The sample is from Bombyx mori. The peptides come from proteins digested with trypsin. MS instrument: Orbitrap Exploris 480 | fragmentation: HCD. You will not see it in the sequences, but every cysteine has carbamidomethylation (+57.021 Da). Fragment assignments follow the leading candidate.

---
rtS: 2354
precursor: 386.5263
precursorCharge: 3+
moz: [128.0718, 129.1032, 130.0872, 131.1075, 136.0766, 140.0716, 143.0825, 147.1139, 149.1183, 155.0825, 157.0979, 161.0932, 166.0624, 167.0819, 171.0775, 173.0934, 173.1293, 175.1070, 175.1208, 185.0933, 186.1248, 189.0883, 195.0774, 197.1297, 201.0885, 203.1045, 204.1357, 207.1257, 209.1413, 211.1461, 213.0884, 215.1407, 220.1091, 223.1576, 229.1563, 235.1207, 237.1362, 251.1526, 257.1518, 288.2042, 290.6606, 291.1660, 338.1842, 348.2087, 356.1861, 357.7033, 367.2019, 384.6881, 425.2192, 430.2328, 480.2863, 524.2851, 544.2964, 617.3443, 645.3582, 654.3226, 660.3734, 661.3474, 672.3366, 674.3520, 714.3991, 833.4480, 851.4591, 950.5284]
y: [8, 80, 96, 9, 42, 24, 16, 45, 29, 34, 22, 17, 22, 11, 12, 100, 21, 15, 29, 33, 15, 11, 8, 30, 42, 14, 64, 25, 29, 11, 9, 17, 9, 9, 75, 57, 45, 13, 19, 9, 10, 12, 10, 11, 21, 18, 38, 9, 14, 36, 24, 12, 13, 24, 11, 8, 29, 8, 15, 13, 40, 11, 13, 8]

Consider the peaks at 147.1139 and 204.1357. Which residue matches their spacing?
The gap amounts to 57.0218; the matching residue is glycine (G) at residue mass 57.0215.

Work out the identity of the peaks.
- 147.11: y1
- 204.14: y2
- 430.23: y4
- 654.32: y6
- 384.69: y7^2
- 129.10: y1-H2O
- 130.09: y1-NH3
- 186.12: y2-H2O
- 215.14: a2

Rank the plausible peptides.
{"ELFNSHPEGK": 0.99}

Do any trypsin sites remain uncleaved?
Missed sites: 0.

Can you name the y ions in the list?
y1, y2, y4, y6 and y7.

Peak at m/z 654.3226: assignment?
m/z 654.3226 is due to y6, that is, the last 6 residues (SHPEGK), charge 1+.

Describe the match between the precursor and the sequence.
Since the calculated m/z is 386.5244, the error works out to +5.0 ppm.